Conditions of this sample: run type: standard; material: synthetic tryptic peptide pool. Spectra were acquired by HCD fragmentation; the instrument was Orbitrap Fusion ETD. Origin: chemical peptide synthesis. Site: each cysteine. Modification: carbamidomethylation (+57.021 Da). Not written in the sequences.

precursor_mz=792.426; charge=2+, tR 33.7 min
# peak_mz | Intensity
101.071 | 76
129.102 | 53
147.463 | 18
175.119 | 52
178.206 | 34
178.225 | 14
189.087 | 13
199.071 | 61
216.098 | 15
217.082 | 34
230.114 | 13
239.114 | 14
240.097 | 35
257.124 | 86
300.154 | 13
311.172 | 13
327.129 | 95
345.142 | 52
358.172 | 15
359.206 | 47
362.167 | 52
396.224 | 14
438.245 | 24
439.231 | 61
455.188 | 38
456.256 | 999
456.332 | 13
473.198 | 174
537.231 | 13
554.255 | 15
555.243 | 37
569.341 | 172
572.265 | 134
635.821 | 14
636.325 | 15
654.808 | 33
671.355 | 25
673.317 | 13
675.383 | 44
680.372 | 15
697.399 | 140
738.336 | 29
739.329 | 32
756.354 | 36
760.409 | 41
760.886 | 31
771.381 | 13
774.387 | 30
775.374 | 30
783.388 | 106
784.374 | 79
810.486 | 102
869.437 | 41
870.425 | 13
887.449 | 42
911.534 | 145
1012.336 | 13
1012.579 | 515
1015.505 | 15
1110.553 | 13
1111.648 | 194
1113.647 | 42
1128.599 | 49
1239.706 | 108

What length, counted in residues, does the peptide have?
Its length is 14 residues.

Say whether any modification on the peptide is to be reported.
No.

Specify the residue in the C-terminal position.
R (arginine).

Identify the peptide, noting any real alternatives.
DTQQVTTLQLPPSR
Probability: 0.99

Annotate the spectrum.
{"175.119": "y1", "359.206": "y3", "456.256": "y4", "569.341": "y5", "697.399": "y6", "810.486": "y7", "911.534": "y8", "1012.579": "y9", "1111.648": "y10", "1239.706": "y11", "217.082": "b2", "345.142": "b3", "473.198": "b4", "572.265": "b5", "673.317": "b6", "887.449": "b8", "1015.505": "b9", "1128.599": "b10", "438.245": "y4-H2O", "439.231": "y4-NH3", "680.372": "y6-NH3", "675.383": "y12-H2O++", "199.071": "b2-H2O", "327.129": "b3-H2O", "455.188": "b4-H2O", "554.255": "b5-H2O", "555.243": "b5-NH3", "756.354": "b7-H2O", "869.437": "b8-H2O", "870.425": "b8-NH3", "189.087": "a2", "230.114": "internal-TQ", "257.124": "internal-QQ", "358.172": "internal-TQQ", "101.071": "imm. Q"}

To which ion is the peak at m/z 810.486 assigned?
Identity of m/z 810.486: y7 - the last 7 residues (LQLPPSR), charge 1+.